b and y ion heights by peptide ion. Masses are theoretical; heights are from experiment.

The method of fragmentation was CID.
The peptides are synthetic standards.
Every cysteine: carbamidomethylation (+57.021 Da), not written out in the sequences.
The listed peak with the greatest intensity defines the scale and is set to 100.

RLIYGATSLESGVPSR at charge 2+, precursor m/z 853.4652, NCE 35
<pre>
    359.2037 (5) y3
    383.2765 (2) b3
    515.2936 (3) y5
    546.3398 (2) b4
    602.3256 (37) y6
    603.3613 (7) b5
    674.3984 (2) b6
    731.3682 (4) y7
    775.4461 (3) b7
    844.4523 (100) y8
    862.4781 (2) b8
    931.4843 (7) y9
    975.5622 (4) b9
    1032.5320 (4) y10
    1103.5691 (3) y11
    1104.6047 (37) b10
    1160.5906 (11) y12
    1191.6368 (3) b11
    1248.6583 (8) b12
    1323.6539 (9) y13
    1347.7267 (28) b13
    1436.7380 (9) y14
    1531.8115 (5) b15
    1549.8220 (12) y15
</pre>

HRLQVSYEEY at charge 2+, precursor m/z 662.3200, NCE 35
<pre>
    294.1673 (5) b2
    311.1237 (2) y2
    407.2514 (1) b3
    440.1664 (1) y3
    442.7405 (3) b7²⁺
    507.2618 (21) b8²⁺
    535.3099 (11) b4
    571.7831 (100) b9²⁺
    603.2297 (3) y4
    634.3784 (25) b5
    690.2617 (3) y5
    721.4104 (8) b6
    789.3301 (3) y6
    884.4737 (14) b7
    1013.5163 (17) b8
    1030.4728 (3) y8
    1142.5588 (3) b9
    1186.5739 (1) y9
</pre>

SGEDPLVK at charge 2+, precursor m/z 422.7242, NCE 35
<pre>
    145.0608 (30) b2
    147.1128 (37) y1
    228.6627 (40) y4²⁺
    246.1812 (16) y2
    274.1034 (30) b3
    286.1761 (1) y5²⁺
    350.6974 (9) y6²⁺
    359.2653 (7) y3
    379.2082 (11) y7²⁺
    389.1303 (43) b4
    456.3181 (62) y4
    486.1831 (18) b5
    571.3450 (81) y5
    599.2672 (18) b6
    698.3356 (83) b7
    700.3876 (100) y6
    757.4091 (22) y7
</pre>

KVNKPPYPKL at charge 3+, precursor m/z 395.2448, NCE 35
<pre>
    132.1019 (12) y1
    284.1843 (9) b5²⁺
    342.2136 (6) b3
    357.2496 (100) y3
    414.2423 (6) b7²⁺
    462.7687 (9) b8²⁺
    470.3085 (34) b4
    478.7818 (34) y8²⁺
    520.3130 (6) y4
    526.8162 (100) b9²⁺
    528.3160 (69) y9²⁺
    617.3657 (19) y5
    714.4185 (19) y6
    827.4774 (3) b7
</pre>

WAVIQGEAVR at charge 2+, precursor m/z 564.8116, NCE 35
<pre>
    175.1190 (5) y1
    258.1237 (53) b2
    274.1874 (5) y2
    330.1772 (1) y6²⁺
    345.2245 (9) y3
    357.1921 (53) b3
    386.7192 (1) y7²⁺
    436.2534 (8) y8²⁺
    470.2762 (22) b4
    471.7720 (4) y9²⁺
    474.2671 (6) y4
    531.2885 (62) y5
    598.3348 (21) b5
    655.3562 (2) b6
    659.3471 (72) y6
    772.4312 (100) y7
    784.3988 (4) b7
    855.4359 (5) b8
    871.4996 (77) y8
    942.5367 (8) y9
    954.5043 (9) b9
</pre>

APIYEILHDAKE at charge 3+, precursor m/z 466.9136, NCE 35
<pre>
    169.0972 (11) b2
    282.1812 (4) b3
    300.1428 (11) y5²⁺
    347.1925 (7) y3
    413.2269 (11) y7²⁺
    445.2445 (11) b4
    477.7482 (15) y8²⁺
    526.7742 (7) b9²⁺
    559.2798 (74) y9²⁺
    562.2928 (7) b10²⁺
    599.2784 (7) y5
    615.8219 (100) y10²⁺
    626.3402 (11) b11²⁺
    664.3483 (22) y11²⁺
    712.3624 (11) y6
</pre>

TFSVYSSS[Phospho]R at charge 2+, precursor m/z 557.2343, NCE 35
<pre>
    175.1190 (4) y1
    249.1234 (38) b2
    336.1554 (8) b3
    340.1260 (2) y5²⁺
    342.1173 (7) y2
    389.6602 (8) y6²⁺
    429.1494 (16) y3
    433.1762 (7) y7²⁺
    435.2238 (9) b4
    506.7104 (2) y8²⁺
    516.1814 (31) y4
    598.2871 (8) b5
    679.2447 (72) y5
    685.3192 (4) b6
    772.3512 (1) b7
    778.3131 (16) y6
    865.3452 (100) y7
</pre>

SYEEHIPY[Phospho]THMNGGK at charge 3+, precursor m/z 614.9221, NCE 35
<pre>
    251.1026 (26) b2
    261.1557 (2) y3
    322.1527 (7) y6²⁺
    323.6270 (2) b5²⁺
    372.6765 (23) y7²⁺
    375.1987 (10) y4
    380.1452 (17) b3
    428.6954 (3) b7²⁺
    494.1913 (9) y8²⁺
    506.2391 (23) y5
    509.1878 (25) b4
    542.7177 (100) y9²⁺
    550.2103 (3) b8²⁺
    599.2598 (49) y10²⁺
    600.7341 (14) b9²⁺
    643.2980 (10) y6
    646.2467 (25) b5
    667.7892 (34) y11²⁺
    669.2635 (10) b10²⁺
    732.3105 (24) y12²⁺
    734.7838 (4) b11²⁺
    744.3458 (5) y7
    759.3308 (34) b6
    791.8052 (7) b12²⁺
    796.8318 (56) y13²⁺
    820.3160 (4) b13²⁺
    848.8267 (21) b14²⁺
    856.3835 (12) b7
    878.3635 (7) y14²⁺
    987.3754 (7) y8
    1084.4281 (57) y9
    1099.4132 (2) b8
    1197.5122 (3) y10
</pre>

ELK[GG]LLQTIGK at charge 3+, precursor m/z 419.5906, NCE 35
<pre>
    147.1128 (2) y1
    204.1343 (30) y2
    209.6366 (6) y4²⁺
    243.1339 (4) b2
    273.6659 (18) y5²⁺
    317.2183 (12) y3
    330.2080 (25) y6²⁺
    356.2236 (8) b5²⁺
    386.7500 (7) y7²⁺
    418.2660 (1) y4
    470.7767 (2) b7²⁺
    485.2718 (1) b3
    507.8189 (12) y8²⁺
    527.3188 (1) b8²⁺
    546.3246 (100) y5
    659.4086 (12) y6
    711.4399 (1) b5
    772.4927 (2) y7
</pre>